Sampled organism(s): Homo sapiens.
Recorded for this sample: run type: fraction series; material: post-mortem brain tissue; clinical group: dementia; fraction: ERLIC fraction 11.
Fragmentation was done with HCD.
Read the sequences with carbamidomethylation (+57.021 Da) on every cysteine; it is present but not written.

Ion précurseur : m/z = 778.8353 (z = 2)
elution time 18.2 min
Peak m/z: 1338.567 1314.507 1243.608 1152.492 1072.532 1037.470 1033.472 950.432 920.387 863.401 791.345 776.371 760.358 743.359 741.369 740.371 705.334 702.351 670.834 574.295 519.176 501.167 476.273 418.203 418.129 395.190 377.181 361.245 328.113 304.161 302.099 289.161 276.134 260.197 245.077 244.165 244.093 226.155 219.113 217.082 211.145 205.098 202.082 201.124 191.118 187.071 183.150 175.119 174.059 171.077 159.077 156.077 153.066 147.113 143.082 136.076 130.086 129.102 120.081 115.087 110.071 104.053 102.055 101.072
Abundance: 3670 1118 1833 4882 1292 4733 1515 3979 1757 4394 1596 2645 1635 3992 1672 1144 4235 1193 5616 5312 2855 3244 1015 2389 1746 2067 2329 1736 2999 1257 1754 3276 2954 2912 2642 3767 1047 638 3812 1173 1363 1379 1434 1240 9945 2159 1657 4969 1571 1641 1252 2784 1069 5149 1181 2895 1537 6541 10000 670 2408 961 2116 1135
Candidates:
1. AFGEDSSSAMGVENR, near certain, 99%
Modified residues: none; Intensity explained: 50%; Bonds covered: 12 of 14; Protein's organism: Homo sapiens; Precursor neutral mass: 1555.656 Da
Peak annotations: imm(E) at 102.055, imm(M) at 104.053, imm(F) at 120.081, int SA at 159.077, y1 at 175.119, int GE at 187.071, a2 at 191.118, int FG at 205.098, int ED-CO at 217.082, b2 at 219.113, int EN at 244.093, int ED at 245.077, b3 at 276.134, y2 at 289.161, int GED at 302.099, y3 at 418.203, y5 at 574.295, y6 at 705.334, y7 at 776.371, y8 at 863.401, y9 at 950.432, y10 at 1037.470, y11 at 1152.492, y13 at 1338.567